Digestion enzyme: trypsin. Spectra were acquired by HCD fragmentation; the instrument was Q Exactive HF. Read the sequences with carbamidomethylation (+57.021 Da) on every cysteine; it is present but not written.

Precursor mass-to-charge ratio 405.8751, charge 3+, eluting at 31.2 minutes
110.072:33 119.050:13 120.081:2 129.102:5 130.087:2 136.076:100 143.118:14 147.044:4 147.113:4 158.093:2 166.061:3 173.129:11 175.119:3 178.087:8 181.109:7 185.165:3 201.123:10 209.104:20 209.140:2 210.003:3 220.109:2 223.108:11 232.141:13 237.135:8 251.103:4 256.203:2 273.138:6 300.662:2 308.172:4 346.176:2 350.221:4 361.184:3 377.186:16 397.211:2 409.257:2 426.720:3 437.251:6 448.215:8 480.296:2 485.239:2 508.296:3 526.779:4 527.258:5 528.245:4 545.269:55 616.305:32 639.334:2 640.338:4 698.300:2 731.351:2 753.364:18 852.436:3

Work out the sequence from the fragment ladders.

Precursor neutral mass is 1214.603 Da (m/z 405.8751, charge state 3+).

Series: y; read from: C-terminus; start: water plus a proton (19.018):
y1 175.119: +156.101 = R
y2 232.141: +57.022 = G
y3 361.184: +129.043 = E
y4 448.215: +87.031 = S
y5 545.269: +97.054 = P
y6 616.305: +71.036 = A
y7 753.364: +137.059 = H
y8 852.436: +99.072 = V
Beyond the last y ion, up to the whole peptide (MH+): 363.17 = a gap of unknown composition

Putting the steps together: {363.17}VHAPSEGR. This is not a full sequence.

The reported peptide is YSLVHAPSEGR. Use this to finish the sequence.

YSL accounts for the 363.17 gap (calc. 363.179).
The whole peptide comes to 1214.604 Da, against 1214.603 measured.

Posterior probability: 99%
Fragment annotation:
| m/z | ion |
|---|---|
| 110.072 | H immonium |
| 136.076 | Y immonium |
| 158.093 | y1-17 |
| 173.129 | SL-28 internal |
| 175.119 | y1 |
| 181.109 | HA-28 internal |
| 201.123 | SL internal |
| 209.104 | HA internal |
| 209.140 | VH-28 internal |
| 223.108 | a2 |
| 232.141 | y2 |
| 237.135 | VH internal |
| 251.103 | b2 |
| 273.138 | y5^2 |
| 300.662 | b5^2 |
| 308.172 | VHA internal |
| 346.176 | b3-18 |
| 350.221 | LVH internal |
| 361.184 | y3 |
| 377.186 | y7^2 |
| 426.720 | y8^2 |
| 437.251 | SLVH internal |
| 448.215 | y4 |
| 526.779 | y10^2 |
| 527.258 | y5-18 |
| 528.245 | y5-17 |
| 545.269 | y5 |
| 616.305 | y6 |
| 753.364 | y7 |
| 852.436 | y8 |